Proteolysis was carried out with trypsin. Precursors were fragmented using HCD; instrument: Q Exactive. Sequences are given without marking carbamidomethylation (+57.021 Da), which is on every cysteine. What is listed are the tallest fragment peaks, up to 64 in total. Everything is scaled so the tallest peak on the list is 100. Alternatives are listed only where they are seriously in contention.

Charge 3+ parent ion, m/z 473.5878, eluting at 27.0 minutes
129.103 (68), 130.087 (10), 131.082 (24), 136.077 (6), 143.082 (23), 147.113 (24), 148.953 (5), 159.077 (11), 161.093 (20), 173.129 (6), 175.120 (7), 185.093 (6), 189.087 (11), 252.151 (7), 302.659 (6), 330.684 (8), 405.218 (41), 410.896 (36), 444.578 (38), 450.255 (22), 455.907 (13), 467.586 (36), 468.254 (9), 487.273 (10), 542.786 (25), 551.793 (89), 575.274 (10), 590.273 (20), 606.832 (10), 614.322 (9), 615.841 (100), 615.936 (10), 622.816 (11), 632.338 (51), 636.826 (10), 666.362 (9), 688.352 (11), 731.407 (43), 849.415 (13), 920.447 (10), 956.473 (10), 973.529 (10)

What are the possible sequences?
STKEELVERAEK (prob. 0.99)

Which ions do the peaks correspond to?
y1-H2O 129.10, y1-NH3 130.09, y1 147.11, a2 161.09, b2 189.09, y4 2+ 252.15, y10 3+ 410.90, y11 3+ 444.58, prec-H2O 3+ 467.59, y8 2+ 487.27, y9-H2O 2+ 542.79, y9 2+ 551.79, b5 575.27, y10-H2O 2+ 606.83, y5-H2O 614.32, y10 2+ 615.84, y5 632.34, b11 2+ 636.83, y11 2+ 666.36, b6 688.35, y6 731.41, y8 973.53